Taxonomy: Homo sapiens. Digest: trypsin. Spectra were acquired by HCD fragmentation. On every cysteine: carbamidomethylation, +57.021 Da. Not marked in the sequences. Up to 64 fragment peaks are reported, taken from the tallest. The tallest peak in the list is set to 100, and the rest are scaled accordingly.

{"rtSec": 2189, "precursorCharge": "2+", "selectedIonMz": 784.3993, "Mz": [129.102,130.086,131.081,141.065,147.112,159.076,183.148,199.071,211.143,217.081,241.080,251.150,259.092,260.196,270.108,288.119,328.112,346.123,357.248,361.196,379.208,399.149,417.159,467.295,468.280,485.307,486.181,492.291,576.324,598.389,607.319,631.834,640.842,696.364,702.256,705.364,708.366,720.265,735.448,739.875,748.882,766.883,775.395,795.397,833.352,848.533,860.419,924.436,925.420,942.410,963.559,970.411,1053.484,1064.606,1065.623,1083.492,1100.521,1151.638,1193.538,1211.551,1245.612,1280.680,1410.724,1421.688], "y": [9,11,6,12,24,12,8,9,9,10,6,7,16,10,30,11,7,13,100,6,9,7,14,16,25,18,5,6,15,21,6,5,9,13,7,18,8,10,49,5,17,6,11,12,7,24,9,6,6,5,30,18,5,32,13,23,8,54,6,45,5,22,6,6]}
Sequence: ASQ(+0.98)ESTDIHLQPLK, firm, 99%
PTMs: deamidation on Q3
Molecular formula: C67H110N18O25
Calculated monoisotopic mass: 1566.7890 Da
Cleavages seen: 13 of 13
From protein: Zinc finger protein 397 (ZNF397, Q8NF99)
Residues: 158-171
Protein's organism: Homo sapiens
Residues whose order the peaks leave open: none
Peak labels: 357.248 y(3), 1151.638 y(10), 735.448 y(6), 1211.551 b(11), 1064.606 y(9), 963.559 y(8), 270.108 b(3)-18, 468.280 y(4)-17, 848.533 y(7), 147.112 y(1), 1083.492 b(10), 1280.680 y(11), 598.389 y(5), 970.411 b(9), 485.307 y(4), 705.364 y(12)^2, 748.882 y(13)^2, 467.295 y(4)-18, 259.092 int Q(+0.98)E, 576.324 y(10)^2, 417.159 b(4), 696.364 y(12)-18^2, 346.123 int SQ(+0.98)E, 141.065 b(2)-18, 159.076 b(2), 775.395 precursor-18^2, 130.086 y(1)-17, 288.119 b(3), 260.196 y(2), 720.265 b(7), 217.081 int SQ(+0.98), 379.208 int HLQ, 199.071 int SQ(+0.98)-18, 640.842 y(11)^2, 211.143 int PL, 129.102 y(1)-18, 183.148 int PL-28, 328.112 int SQ(+0.98)E-18, 251.150 int IH, 399.149 b(4)-18, 833.352 b(8), 702.256 b(7)-18, 131.081 a(2), 1193.538 b(11)-18, 492.291 int IHLQ, 241.080 int Q(+0.98)E-18, 1421.688 b(13), 942.410 a(9), 631.834 y(11)-18^2, 486.181 b(5)-18, 739.875 y(13)-18^2